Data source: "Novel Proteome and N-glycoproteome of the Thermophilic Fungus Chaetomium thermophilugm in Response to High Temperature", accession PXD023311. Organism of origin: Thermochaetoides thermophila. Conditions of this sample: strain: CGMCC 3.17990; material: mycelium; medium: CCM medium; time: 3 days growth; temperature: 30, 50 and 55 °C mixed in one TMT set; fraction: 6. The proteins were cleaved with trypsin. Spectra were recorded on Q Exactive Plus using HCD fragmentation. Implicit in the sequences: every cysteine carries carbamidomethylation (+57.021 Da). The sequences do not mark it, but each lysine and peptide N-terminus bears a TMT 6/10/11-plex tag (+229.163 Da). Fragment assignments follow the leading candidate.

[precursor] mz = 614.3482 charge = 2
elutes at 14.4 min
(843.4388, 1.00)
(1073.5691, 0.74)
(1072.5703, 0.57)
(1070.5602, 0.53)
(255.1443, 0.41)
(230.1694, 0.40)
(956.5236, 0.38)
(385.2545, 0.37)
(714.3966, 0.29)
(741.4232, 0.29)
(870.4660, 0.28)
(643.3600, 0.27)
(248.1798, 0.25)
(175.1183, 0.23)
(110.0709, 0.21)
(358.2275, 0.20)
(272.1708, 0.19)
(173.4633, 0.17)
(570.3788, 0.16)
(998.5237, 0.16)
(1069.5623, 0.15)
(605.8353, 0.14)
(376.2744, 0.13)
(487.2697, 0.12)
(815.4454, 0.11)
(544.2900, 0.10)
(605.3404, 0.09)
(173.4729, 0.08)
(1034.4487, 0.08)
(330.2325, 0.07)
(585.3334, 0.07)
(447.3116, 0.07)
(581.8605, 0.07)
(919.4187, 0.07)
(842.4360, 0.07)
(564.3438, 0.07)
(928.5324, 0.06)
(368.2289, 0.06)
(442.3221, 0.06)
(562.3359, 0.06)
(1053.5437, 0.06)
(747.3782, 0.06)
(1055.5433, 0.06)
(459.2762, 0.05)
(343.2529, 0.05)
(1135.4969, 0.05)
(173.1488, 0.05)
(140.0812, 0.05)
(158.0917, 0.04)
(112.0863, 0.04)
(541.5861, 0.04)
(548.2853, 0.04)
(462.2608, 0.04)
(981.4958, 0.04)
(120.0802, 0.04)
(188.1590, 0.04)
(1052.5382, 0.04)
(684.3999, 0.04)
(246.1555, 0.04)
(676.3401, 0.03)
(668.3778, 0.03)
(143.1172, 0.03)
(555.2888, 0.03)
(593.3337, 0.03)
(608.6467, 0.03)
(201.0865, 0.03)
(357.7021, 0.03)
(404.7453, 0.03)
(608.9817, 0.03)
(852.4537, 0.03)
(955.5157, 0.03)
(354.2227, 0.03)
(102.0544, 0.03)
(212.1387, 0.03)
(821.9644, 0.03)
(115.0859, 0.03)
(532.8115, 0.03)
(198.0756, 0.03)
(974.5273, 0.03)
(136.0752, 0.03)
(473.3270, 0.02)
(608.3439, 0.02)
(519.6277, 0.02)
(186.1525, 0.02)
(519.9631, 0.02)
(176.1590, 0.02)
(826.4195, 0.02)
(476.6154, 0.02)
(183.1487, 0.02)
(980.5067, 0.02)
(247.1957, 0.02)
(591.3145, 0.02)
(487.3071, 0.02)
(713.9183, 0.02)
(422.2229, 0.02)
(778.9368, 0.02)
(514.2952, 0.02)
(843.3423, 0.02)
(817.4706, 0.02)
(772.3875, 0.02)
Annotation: 175.1183 [y1 +R]; 272.1708 [y2 +P]; 385.2545 [y3 +L]; 514.2952 [y4 +E]; 585.3334 [y5 +A]; 684.3999 [y6 +V]; 741.4232 [y7 +G]; 870.4660 [y8 +E]; 358.2275 [b1 +Q]; 487.2697 [b2 +E]; 544.2900 [b3 +G]; 643.3600 [b4 +V]; 714.3966 [b5 +A]; 843.4388 [b6 +E]; 956.5236 [b7 +L]; 158.0917 [y1-NH3]; 255.1443 [y2-NH3]; 368.2289 [y3-NH3]; 852.4537 [y8-H2O]; 826.4195 [b6-NH3]; 330.2325 [a1]; 459.2762 [a2]; 815.4454 [a6]; 928.5324 [a7]; 605.3404 [prec-H2O^2]; 605.8353 [prec-NH3^2]; 201.0865 [int(AE)]; 102.0544 [imm E]; 112.0863 [imm R-NH3]; 230.1694 [cleaved tag]
Candidate: QEGVAELPR - 99%
Chemical formula: C50[13C]4H91N14[15N]O17
Monoisotopic mass: 1226.6822 Da
Mass error: -0.3 ppm
Intensity explained: 51%
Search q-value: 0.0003
Protein's organism: Chaetomium thermophilum